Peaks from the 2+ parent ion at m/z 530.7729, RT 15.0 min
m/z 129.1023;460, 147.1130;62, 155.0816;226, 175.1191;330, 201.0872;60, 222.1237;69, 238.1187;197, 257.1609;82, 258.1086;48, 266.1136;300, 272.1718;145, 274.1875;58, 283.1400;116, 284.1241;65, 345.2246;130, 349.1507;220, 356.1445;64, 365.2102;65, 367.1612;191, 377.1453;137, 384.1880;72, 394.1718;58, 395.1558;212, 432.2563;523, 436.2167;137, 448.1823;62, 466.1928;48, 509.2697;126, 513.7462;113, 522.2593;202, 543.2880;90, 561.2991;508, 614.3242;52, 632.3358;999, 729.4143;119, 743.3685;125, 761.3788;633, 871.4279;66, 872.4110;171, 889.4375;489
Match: [+43.0058]-KQEAESAVR
Probability correct: 0.99
PTMs: carbamylation on the N-terminus; Mass error: +0.3 ppm; Explained intensity: 63%; Bonds covered: 8 of 8; Protein: DnaJ homolog subfamily C member 11 (DNAJC11, Q9NVH1); Taxon: Homo sapiens; Measured neutral mass: 1059.531 Da; Order taken from the database: none
Annotated peaks:
m/z 129.1023;460 <?>, 147.1130;62 <?>, 155.0816;226 <?>, 175.1191;330 <y1>, 201.0872;60 <internal-EA>, 222.1237;69 <?>, 238.1187;197 <?>, 257.1609;82 <y2-NH3>, 258.1086;48 <internal-QE>, 266.1136;300 <?>, 272.1718;145 <a2>, 274.1875;58 <y2>, 283.1400;116 <b2-NH3>, 284.1241;65 <?>, 345.2246;130 <y3>, 349.1507;220 <?>, 356.1445;64 <?>, 365.2102;65 <?>, 367.1612;191 <?>, 377.1453;137 <?>, 384.1880;72 <?>, 394.1718;58 <?>, 395.1558;212 <?>, 432.2563;523 <y4>, 436.2167;137 <y8-H2O++>, 448.1823;62 <?>, 466.1928;48 <?>, 509.2697;126 <?>, 513.7462;113 <?>, 522.2593;202 <prec-NH3++>, 543.2880;90 <y5-H2O>, 561.2991;508 <y5>, 614.3242;52 <y6-H2O>, 632.3358;999 <y6>, 729.4143;119 <?>, 743.3685;125 <y7-H2O>, 761.3788;633 <y7>, 871.4279;66 <y8-H2O>, 872.4110;171 <y8-NH3>, 889.4375;489 <y8>

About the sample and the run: The sample is from Homo sapiens. Conditions of this sample: clinical group: histologically normal; time: adult; material: CD4+ T cells; extract: basic reversed-phase peptide fractionation; method: basic reversed-phase fractionation, LTQ Orbitrap Elite; fraction: 13. Peptides were generated by digestion with trypsin. Fragmentation | HCD.